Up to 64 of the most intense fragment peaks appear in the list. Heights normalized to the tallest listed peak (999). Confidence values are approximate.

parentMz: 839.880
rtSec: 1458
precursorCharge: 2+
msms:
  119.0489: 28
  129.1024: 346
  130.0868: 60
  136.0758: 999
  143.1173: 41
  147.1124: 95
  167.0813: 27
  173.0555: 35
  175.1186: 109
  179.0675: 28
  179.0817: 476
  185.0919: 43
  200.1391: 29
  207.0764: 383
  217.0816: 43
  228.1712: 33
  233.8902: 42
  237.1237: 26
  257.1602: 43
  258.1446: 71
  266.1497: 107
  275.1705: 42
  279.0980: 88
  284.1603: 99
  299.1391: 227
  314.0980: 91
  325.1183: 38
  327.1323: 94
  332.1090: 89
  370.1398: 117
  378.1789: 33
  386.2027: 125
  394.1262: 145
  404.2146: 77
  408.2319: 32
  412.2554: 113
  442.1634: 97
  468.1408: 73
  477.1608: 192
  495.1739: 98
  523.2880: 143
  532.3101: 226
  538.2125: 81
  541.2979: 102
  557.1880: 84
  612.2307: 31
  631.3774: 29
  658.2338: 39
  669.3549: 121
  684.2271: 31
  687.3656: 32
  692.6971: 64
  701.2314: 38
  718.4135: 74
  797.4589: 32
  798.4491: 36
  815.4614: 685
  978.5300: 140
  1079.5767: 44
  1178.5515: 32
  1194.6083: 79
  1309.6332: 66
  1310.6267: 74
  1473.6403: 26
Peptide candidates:
1. [Carbamyl]-YYDDTYPSVKEQK (99%)
Matched intensity: 77% | Bond coverage: 12 of 12 | Precursor neutral mass: 1677.745 Da | Residues the ladder does not order: none
Assigned peaks: {"136.08": "imm. Y", "815.46": "y7", "179.08": "a1", "207.08": "b1", "129.10": "y1-H2O", "532.31": "y4", "394.13": "int. YDD", "978.53": "y8", "386.20": "y3-H2O", "669.35": "int. PSVKEQ", "370.14": "b2", "412.26": "int. PSVK", "266.15": "int. PSV-H2O", "541.30": "int. PSVKE", "284.16": "int. PSV", "495.17": "int. YDDT", "147.11": "y1", "314.10": "int. DDT-H2O", "332.11": "int. DDT", "279.10": "int. YD", "1194.61": "y10", "404.21": "y3", "718.41": "y6", "1310.63": "y11 isotope", "258.14": "y2-NH3", "1309.63": "y11", "130.09": "y1-NH3", "1079.58": "y9", "257.16": "y2-H2O", "185.09": "int. PS", "217.08": "int. DT", "275.17": "y2", "701.23": "b5", "798.45": "y7-NH3", "228.17": "int. VK", "408.23": "y7^2+", "797.46": "y7-H2O", "631.38": "y5", "167.08": "int. PS-H2O"}

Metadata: The biological material was derived from Homo sapiens. Conditions of this sample: material: lung tissue; clinical group: lung squamous cell carcinoma tumor; method: label-free LC-MS/MS, Q Exactive, basic reversed-phase fractionation; fraction: bRPLC fraction 02. The digest was prepared with trypsin. Fragmentation technique: HCD.